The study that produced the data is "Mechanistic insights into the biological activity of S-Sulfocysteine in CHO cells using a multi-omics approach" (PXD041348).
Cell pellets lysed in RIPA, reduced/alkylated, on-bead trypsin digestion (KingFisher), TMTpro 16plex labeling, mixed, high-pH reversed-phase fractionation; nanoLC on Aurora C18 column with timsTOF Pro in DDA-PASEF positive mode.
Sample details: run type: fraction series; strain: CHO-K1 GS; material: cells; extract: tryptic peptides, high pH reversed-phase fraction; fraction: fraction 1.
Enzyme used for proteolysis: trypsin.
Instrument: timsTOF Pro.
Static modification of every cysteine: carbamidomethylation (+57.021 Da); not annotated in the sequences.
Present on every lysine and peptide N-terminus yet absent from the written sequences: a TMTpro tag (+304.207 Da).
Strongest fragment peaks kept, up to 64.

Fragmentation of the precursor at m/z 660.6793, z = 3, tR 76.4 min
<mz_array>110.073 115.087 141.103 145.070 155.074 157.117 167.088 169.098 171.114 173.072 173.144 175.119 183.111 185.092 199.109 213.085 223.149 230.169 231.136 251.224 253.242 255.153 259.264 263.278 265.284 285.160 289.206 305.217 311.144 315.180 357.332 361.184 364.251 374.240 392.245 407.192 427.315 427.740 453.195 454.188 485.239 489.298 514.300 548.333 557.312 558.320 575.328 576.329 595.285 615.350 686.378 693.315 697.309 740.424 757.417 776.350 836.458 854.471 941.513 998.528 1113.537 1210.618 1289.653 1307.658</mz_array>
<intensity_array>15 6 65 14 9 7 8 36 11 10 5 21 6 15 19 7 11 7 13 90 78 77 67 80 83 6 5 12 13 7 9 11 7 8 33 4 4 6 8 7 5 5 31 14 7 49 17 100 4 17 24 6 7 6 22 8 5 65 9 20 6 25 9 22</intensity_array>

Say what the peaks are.
175.119 y1 +R; 514.300 y4 +PEI; 615.350 y5 +T; 686.378 y6 +A; 757.417 y7 +A; 854.471 y8 +P; 427.740 y8 2+; 941.513 y9 +S; 998.528 y10 +G; 1113.537 y11 +D; 1210.618 y12 +P; 1307.658 y13 +P; 392.245 b1 +S; 489.298 b2 +P; 576.329 b3 +S; 836.458 y8-H2O; 1289.653 y13-H2O; 558.320 b3-H2O; 364.251 a1; 548.333 a3; 407.192 int. PPPD

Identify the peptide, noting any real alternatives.
SPSPPPDGSPAATPEIR [99%]

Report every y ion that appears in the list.
y1, y4, y5, y6, y7, y8, y9, y10, y11, y12 and y13.

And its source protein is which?
Myc box-dependent-interacting protein 1 (Bin1, A0A8C2QFS0), residues 296 to 312; the same sequence is also encoded elsewhere (other genes: 1).

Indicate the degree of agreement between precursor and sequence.
Theoretical m/z = 660.6834, thus error = -6.3 ppm.